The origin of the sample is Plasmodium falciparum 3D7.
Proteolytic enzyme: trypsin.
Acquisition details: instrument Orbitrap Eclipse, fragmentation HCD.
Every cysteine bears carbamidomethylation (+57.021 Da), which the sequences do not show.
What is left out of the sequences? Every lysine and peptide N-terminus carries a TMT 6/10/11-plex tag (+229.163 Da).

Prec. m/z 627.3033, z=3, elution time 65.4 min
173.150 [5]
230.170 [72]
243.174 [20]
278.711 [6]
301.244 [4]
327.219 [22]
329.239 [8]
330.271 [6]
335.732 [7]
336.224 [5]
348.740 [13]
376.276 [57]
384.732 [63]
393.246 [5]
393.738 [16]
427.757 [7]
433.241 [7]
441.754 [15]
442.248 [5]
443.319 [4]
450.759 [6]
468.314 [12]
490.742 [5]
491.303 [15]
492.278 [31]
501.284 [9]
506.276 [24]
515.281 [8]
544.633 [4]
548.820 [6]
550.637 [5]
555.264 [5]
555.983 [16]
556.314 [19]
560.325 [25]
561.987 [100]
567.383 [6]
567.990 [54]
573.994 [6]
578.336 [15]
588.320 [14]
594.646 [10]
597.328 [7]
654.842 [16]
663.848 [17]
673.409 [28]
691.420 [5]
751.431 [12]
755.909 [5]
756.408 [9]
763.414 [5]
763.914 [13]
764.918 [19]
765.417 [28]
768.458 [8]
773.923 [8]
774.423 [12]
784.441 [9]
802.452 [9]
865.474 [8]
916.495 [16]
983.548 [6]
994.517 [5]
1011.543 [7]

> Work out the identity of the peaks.
376.28 -> y(1); 491.30 -> y(2); 329.24 -> b(1); 243.17 -> b(2)++; 490.74 -> b(6)++; 555.26 -> b(7)++; 560.33 -> y(3)-H3PO4; 673.41 -> y(4)-H3PO4; 802.45 -> y(5)-H3PO4; 916.50 -> y(6)-H3PO4; 468.31 -> b(2)-NH3; 567.38 -> b(3)-NH3; 327.22 -> b(4)-H3PO4++; 768.46 -> b(5)-H3PO4; 384.73 -> b(5)-H3PO4++; 441.75 -> b(6)-H3PO4++; 1011.54 -> b(7)-H3PO4; 506.28 -> b(7)-H3PO4++; 301.24 -> a(1); 594.65 -> parent-H3PO4+++; 230.17 -> intact tag

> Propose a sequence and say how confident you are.
VRVS(ph)DNELS(ph)DK (99%)

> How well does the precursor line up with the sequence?
Referenced to the computed m/z of 627.3038, the error is -0.8 ppm.